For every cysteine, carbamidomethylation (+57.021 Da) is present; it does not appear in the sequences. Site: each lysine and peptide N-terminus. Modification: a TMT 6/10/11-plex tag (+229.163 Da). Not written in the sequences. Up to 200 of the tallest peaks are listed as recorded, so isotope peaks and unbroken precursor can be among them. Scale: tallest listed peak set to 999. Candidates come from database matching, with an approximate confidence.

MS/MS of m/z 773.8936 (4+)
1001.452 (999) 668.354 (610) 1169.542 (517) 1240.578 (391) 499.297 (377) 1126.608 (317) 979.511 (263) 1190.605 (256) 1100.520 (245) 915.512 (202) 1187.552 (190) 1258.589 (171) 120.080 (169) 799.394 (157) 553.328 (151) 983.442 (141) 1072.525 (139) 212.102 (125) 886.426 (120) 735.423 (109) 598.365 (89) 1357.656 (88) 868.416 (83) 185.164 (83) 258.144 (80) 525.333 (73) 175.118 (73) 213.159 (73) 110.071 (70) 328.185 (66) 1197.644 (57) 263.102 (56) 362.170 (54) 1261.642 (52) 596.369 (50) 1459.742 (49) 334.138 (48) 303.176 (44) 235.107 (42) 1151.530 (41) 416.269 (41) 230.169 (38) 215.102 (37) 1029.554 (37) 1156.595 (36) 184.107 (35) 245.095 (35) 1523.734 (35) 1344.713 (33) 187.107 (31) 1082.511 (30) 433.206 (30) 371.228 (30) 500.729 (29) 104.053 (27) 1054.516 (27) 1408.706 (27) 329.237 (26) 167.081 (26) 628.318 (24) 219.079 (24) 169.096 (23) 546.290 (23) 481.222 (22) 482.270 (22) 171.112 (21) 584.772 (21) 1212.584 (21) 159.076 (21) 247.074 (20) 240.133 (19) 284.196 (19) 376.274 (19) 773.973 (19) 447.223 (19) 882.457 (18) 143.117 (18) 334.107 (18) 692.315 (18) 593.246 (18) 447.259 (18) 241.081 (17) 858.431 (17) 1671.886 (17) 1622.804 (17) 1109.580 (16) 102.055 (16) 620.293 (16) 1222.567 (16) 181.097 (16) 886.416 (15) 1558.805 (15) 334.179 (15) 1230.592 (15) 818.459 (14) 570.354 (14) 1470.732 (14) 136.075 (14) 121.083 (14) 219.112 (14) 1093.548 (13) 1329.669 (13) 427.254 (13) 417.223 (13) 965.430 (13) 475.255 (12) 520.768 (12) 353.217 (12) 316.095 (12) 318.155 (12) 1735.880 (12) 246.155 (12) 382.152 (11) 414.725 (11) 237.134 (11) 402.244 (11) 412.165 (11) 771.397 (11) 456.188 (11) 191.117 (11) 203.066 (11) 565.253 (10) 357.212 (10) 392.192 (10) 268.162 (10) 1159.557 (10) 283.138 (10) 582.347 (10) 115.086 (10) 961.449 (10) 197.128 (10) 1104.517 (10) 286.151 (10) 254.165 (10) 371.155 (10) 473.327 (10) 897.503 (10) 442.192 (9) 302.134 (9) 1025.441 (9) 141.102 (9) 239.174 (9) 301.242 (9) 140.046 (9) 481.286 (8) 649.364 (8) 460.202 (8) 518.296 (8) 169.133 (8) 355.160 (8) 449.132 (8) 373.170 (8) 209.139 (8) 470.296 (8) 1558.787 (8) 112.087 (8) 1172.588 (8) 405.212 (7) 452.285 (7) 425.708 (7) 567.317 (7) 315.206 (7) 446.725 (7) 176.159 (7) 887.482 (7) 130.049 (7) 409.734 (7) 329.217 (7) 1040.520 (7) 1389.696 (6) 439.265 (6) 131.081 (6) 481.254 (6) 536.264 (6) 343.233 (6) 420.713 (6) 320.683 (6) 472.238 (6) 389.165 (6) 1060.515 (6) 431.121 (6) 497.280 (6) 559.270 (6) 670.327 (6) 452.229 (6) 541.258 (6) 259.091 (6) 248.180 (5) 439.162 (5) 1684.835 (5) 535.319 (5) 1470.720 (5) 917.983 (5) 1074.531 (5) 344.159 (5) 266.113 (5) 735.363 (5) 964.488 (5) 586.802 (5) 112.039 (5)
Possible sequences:
#1 VSHDMSDVSAVLVDFAPNPM[+15.9949]HVPVGAR | 99%
Modifications: oxidation on M20
Chemical formula: C132[13C]4H215N36[15N]O41S2
Calculated monoisotopic mass: 3091.5422 Da
Precursor error: +1.0 ppm
Intensity explained: 89%
Backbone bonds with an ion: 26 of 26
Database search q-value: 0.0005
Species: Nematostella vectensis
Observed mass: 3091.545 Da
Stretches of unproven order: none
Interpreted peaks: y_1 = 175.118, y_2 = 246.155, y_3 = 303.176, y_4 = 402.244, y_5 = 499.297, y_6 = 598.365, y_7 = 735.423, y_8 = 882.457, y_9 = 979.511, y_10 = 1093.548, y_11 = 1190.605, y_12 = 1261.642, y_13 = 1408.706, y_14 = 1523.734, y_15 = 1622.804, y_16 = 1735.880, y_17(2+) = 917.983, b_1 = 329.237, b_2 = 416.269, b_3 = 553.328, b_4 = 668.354, b_5 = 799.394, b_6 = 886.426, b_7 = 1001.452, b_8 = 1100.520, b_9 = 1187.552, b_10 = 1258.589, b_11 = 1357.656, b_12 = 1470.732, b_14 = 1684.835, y_3-17 = 286.151, y_5-17 = 482.270, y_8-64 = 818.459, y_9-64 = 915.512, y_10-64 = 1029.554, y_11-64 = 1126.608, y_12-64 = 1197.644, y_13-64 = 1344.713, y_14-64 = 1459.742, y_15-64 = 1558.805, y_16-64 = 1671.886, b_3-18 = 535.319, b_3-18(2+) = 268.162, b_6-18 = 868.416, b_7-18 = 983.442, b_8-18 = 1082.511, b_9-18 = 1169.542, b_10-18 = 1240.578, b_11-18(2+) = 670.327, a_1 = 301.242, a_3 = 525.333, a_5 = 771.397, a_6 = 858.431, a_8 = 1072.525, a_9 = 1159.557, a_10 = 1230.592, a_11 = 1329.669, internal-SA-28 = 131.081, internal-AP-28 = 141.102, internal-AV-28 = 143.117, internal-SA = 159.076, internal-AP = 169.096, internal-VP-28 = 169.133, internal-AV = 171.112, internal-PN-28 = 184.107, internal-VL-28 = 185.164, internal-VS = 187.107, internal-FA-28 = 191.117, internal-VP = 197.128, internal-SD = 203.066, internal-HV-28 = 209.139, internal-PN = 212.102, internal-VL = 213.159, internal-DV = 215.102, internal-MS = 219.079, internal-FA = 219.112, internal-DF-28 = 235.107, internal-HV = 237.134, internal-VSA-18 = 240.133, internal-PM[+15.9949] = 245.095, internal-DM = 247.074, internal-VSA = 258.144, internal-DF = 263.102, internal-APN = 283.138, internal-AVL = 284.196, internal-SDV = 302.134, internal-DMS-18 = 316.095, internal-LVD = 328.185, internal-DMS = 334.107, internal-DFA = 334.138, internal-VPVG = 353.217, internal-VSAV = 357.212, internal-VDF = 362.170, internal-SAVL = 371.228, internal-DVSA = 373.170, internal-PM[+15.9949]H = 382.152, internal-SDVS = 389.165, internal-VLVD = 427.254, internal-VDFA = 433.206, internal-DMSD = 449.132, internal-PNPM[+15.9949] = 456.188, internal-LVDF = 475.255, internal-PM[+15.9949]HV = 481.222, internal-PNPM[+15.9949]H = 593.246, internal-PNPM[+15.9949]HV = 692.315, immonium M = 104.053, immonium H = 110.071, immonium R-17 = 112.087, immonium F = 120.080, cleaved tag = 230.169, immonium F iso1 = 121.083

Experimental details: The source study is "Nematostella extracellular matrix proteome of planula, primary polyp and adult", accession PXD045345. The sample originates from Nematostella vectensis. The enzyme used for digestion was trypsin. These spectra were measured on Q Exactive.